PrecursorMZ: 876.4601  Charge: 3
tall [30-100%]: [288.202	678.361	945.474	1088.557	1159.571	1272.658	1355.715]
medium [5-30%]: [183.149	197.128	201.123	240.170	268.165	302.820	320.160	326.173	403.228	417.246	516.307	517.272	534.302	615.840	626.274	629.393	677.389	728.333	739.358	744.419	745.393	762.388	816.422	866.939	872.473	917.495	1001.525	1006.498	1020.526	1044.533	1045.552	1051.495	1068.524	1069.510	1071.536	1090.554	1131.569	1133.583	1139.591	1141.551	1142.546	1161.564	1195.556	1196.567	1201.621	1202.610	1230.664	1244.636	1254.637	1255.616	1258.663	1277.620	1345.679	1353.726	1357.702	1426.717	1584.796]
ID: no peptide assigned

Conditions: The biological material was derived from Mus musculus. Sample conditions: strain: C57BL/6; material: jejunum enterocytes. Digestion enzyme: trypsin. Fragmented by HCD.